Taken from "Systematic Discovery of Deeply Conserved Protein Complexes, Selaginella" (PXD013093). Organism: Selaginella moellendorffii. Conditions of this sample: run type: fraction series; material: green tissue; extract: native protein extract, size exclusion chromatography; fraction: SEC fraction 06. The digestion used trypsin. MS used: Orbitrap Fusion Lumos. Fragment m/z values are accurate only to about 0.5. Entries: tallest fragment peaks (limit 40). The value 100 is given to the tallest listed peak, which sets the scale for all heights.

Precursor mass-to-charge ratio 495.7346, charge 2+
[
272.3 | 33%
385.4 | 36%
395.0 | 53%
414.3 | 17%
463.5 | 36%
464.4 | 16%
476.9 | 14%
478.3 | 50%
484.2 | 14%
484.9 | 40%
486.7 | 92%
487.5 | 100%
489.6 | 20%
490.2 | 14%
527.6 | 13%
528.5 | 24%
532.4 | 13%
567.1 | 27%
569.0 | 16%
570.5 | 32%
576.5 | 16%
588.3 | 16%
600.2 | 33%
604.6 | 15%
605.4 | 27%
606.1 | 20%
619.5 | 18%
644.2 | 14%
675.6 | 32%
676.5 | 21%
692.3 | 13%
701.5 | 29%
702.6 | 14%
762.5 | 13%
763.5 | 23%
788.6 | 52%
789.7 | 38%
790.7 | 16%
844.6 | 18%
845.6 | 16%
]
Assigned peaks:
  528.5 y4
  675.6 y5 +M(ox)
  788.6 y6 +I
  395.0 y6(2+)
  463.5 b4
  844.6 b7 +SFF
  532.4 b5-H2O
  486.7 precursor-H2O(2+)
Peptide matches: {"SDIM(ox)SFFK": 0.90}
Formula: C45H67N9O14S
Theoretical neutral mass: 989.4528 Da
Precursor mass error: +1.8 ppm
Share of listed intensity explained: 29%
Cleavages seen: 4 of 7
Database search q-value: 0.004
Taxon: Selaginella moellendorffii